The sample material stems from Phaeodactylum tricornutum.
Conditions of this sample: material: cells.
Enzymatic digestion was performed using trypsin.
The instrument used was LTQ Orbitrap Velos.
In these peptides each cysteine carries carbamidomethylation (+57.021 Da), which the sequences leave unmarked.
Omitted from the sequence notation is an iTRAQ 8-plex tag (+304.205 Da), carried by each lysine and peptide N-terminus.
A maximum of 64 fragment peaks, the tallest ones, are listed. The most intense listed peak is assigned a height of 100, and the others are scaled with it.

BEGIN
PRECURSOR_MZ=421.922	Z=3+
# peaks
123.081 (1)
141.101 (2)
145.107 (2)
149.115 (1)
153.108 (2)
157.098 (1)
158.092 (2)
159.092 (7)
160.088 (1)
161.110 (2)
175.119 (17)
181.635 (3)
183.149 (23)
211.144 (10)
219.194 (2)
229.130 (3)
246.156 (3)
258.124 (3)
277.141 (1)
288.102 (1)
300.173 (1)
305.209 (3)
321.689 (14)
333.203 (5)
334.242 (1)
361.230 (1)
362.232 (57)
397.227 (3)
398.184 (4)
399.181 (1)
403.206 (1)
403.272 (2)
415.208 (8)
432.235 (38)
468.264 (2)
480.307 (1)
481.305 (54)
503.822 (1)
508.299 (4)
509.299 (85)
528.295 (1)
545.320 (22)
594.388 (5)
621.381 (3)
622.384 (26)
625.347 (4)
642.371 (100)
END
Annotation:
mz,ion
158.092,y1-NH3
159.092,imm W
175.119,y1
183.149,int(IP-CO)
211.144,int(IP)
229.130,y2-NH3
246.156,y2
258.124,int(WA)
321.689,y5++
334.242,a1
362.232,b1
415.208,y3-NH3
432.235,y3
481.305,a2
509.299,b2
528.295,y4-NH3
545.320,y4
594.388,a3
622.384,b3
625.347,y5-NH3
642.371,y5
Candidate peptides:
1. GFIPIWAR (confidence 99%)
Monoisotopic mass: 1262.7442 Da | Intensity explained: 90% | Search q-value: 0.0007 | Taxon: Phaeodactylum tricornutum | Precursor neutral mass: 1262.744 Da | Residues whose order the peaks leave open: none